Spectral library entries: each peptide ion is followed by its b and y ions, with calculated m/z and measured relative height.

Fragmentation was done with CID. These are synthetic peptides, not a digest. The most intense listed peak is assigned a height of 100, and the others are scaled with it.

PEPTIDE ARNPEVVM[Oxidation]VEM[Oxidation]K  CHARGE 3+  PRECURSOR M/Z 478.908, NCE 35
[
m/z = 384.685, int = 100, ion = y6 2+
m/z = 669.295, int = 94, ion = y5
m/z = 383.714, int = 72, ion = b7 2+
m/z = 667.352, int = 70, ion = b6
m/z = 457.232, int = 59, ion = b8 2+
m/z = 334.180, int = 56, ion = b6 2+
m/z = 644.805, int = 52, ion = b11 2+
m/z = 768.363, int = 47, ion = y6
m/z = 522.259, int = 46, ion = y4
m/z = 604.289, int = 45, ion = y10 2+
m/z = 506.766, int = 42, ion = b9 2+
m/z = 568.284, int = 41, ion = b5
m/z = 434.219, int = 39, ion = y7 2+
m/z = 335.151, int = 30, ion = y5 2+
m/z = 423.191, int = 27, ion = y3
m/z = 867.431, int = 24, ion = y7
m/z = 284.646, int = 23, ion = b5 2+
m/z = 547.267, int = 17, ion = y9 2+
m/z = 342.188, int = 16, ion = b3
m/z = 571.287, int = 16, ion = b10 2+
m/z = 766.421, int = 15, ion = b7
m/z = 294.148, int = 9, ion = y2
m/z = 147.113, int = 4, ion = y1
m/z = 498.741, int = 4, ion = y8 2+
m/z = 913.456, int = 4, ion = b8
m/z = 228.146, int = 3, ion = b2
m/z = 261.633, int = 3, ion = y4 2+
m/z = 171.598, int = 2, ion = b3 2+
m/z = 682.339, int = 2, ion = y11 2+
]

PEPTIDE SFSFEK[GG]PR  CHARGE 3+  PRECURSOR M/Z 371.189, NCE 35
[
m/z = 439.230, int = 100, ion = y6 2+
m/z = 235.108, int = 38, ion = b2
m/z = 272.172, int = 34, ion = y2
m/z = 643.352, int = 12, ion = y4
m/z = 257.658, int = 11, ion = y3 2+
m/z = 322.140, int = 11, ion = b3
m/z = 395.714, int = 10, ion = y5 2+
m/z = 514.310, int = 8, ion = y3
m/z = 512.764, int = 7, ion = y7 2+
m/z = 420.698, int = 6, ion = b6 2+
m/z = 175.119, int = 4, ion = y1
m/z = 136.589, int = 2, ion = y2 2+
m/z = 469.208, int = 1, ion = b4
m/z = 598.251, int = 1, ion = b5
]

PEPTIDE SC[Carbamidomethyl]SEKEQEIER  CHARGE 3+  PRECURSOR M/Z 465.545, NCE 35
[
m/z = 574.283, int = 100, ion = y9 2+
m/z = 248.070, int = 15, ion = b2
m/z = 417.246, int = 9, ion = y3
m/z = 530.767, int = 7, ion = y8 2+
m/z = 546.288, int = 7, ion = y4
m/z = 304.162, int = 3, ion = y2
m/z = 425.174, int = 3, ion = b7 2+
m/z = 654.298, int = 3, ion = y10 2+
m/z = 175.119, int = 2, ion = y1
m/z = 335.102, int = 2, ion = b3
m/z = 361.145, int = 2, ion = b6 2+
m/z = 489.695, int = 2, ion = b8 2+
m/z = 674.347, int = 2, ion = y5
m/z = 803.389, int = 2, ion = y6
m/z = 337.677, int = 1, ion = y5 2+
m/z = 592.240, int = 1, ion = b5
m/z = 610.759, int = 1, ion = b10 2+
]